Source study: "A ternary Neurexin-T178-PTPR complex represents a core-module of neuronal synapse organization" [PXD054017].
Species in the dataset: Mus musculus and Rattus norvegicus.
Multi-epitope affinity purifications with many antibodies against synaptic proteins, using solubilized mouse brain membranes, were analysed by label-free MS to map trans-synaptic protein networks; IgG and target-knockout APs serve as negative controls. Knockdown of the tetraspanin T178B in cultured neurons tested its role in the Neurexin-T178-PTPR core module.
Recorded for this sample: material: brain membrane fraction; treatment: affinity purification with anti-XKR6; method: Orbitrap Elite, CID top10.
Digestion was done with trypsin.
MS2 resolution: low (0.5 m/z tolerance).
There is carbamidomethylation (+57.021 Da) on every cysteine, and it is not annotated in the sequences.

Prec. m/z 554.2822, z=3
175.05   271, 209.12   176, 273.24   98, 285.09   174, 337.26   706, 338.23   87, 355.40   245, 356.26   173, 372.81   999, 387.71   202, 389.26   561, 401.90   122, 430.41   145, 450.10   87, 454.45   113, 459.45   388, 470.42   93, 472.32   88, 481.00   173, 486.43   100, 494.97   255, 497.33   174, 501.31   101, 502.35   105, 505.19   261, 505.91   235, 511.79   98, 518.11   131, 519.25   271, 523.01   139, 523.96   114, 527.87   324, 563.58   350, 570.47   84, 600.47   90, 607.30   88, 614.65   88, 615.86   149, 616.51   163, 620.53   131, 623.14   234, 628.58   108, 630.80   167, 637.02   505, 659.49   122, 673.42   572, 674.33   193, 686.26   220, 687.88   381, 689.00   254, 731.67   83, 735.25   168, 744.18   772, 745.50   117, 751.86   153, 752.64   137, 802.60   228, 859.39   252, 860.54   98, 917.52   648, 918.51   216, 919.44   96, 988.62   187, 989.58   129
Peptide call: KRYPAWDAHFVDR (prob. 99%)
Chemical formula: C77H109N23O19
Explained intensity: 55%
Backbone bonds with an ion: 9 of 12
Stretches of unproven order: K1-R2, P4-A5, V11-D12
Labelled peaks:
y1 175.05
b4^2 or y2-17 273.24
b2 285.09
y5^2 337.26
y6^2 372.81
y3 389.26
b6^2 401.90
b7^2 459.45
b8^2 494.97
b9^2 563.58
y10^2 607.30
b5 616.51
b10^2 637.02
y5 673.42
y5 iso1 674.33
b12^2 744.18
b6 802.60
y7 859.39
y7 iso1 860.54
b7 917.52
b7 iso1 918.51
b8 988.62
b8 iso1 989.58